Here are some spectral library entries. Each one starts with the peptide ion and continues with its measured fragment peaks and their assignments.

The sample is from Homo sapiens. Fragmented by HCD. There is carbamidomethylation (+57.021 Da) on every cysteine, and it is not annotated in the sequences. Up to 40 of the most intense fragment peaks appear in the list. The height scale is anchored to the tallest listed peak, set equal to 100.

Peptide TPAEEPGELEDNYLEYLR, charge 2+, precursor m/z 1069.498
1610.772 100 [y13]
528.229 32 [b5]
805.887 24 [y13 2+]
399.188 22 [b4]
1327.658 20 [y10]
270.145 15 [b3]
1598.768 15
1214.571 15 [y9]
1360.704 15
197.128 14
1739.805 13 [y14]
199.108 12 [b2]
970.503 11 [y7]
1085.529 11 [y8]
310.212 10
427.182 9 [internal-PAEE]
1513.707 9 [y12]
1846.877 9
847.448 9
298.140 9 [internal-PAE]
510.219 8 [b5-H2O]
451.267 8 [y3]
1939.923 8
500.237 8 [a5]
1845.874 7
1868.861 7 [y15]
169.134 6
171.113 6 [a2]
175.119 6 [y1]
1514.730 6
373.207 6
580.307 6 [y4]
1593.739 6 [y13-NH3]
633.320 5
381.177 5 [b4-H2O]
371.193 5 [a4]
1018.976 5 [y17 2+]
693.392 5 [y5]
284.125 5 [internal-EPG]
1456.707 4 [y11]
ID confidence: 99%

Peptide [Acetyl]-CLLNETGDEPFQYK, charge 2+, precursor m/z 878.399
682.355 100 [y5]
1084.492 95 [y9]
288.137 92 [a2]
983.445 75 [y8]
1327.576 69 [y11]
316.132 45 [b2]
1213.538 40 [y10]
401.221 39 [a3]
373.187 38 [internal-PFQ]
310.176 38 [y2]
398.218 35
811.398 34 [y6]
251.149 33
1359.742 33
498.238 23
526.236 21 [b4-NH3]
793.383 20 [y6-H2O]
171.076 19
129.102 19 [y1-H2O]
926.424 17 [y7]
438.233 17 [y3]
147.113 15 [y1]
421.209 15 [y3-NH3]
203.048 14 [b1]
655.272 14 [b5-NH3]
420.224 13 [y3-H2O]
244.091 12 [internal-NE]
1195.523 12 [y10-H2O]
1310.560 12 [y11-NH3]
637.264 12
318.146 11
120.081 11 [F immonium]
585.301 11 [y4]
627.280 11
130.086 11 [y1-NH3]
1067.482 10
1506.823 9
743.425 9
284.159 8
665.321 8 [y5-NH3]
ID confidence: 99%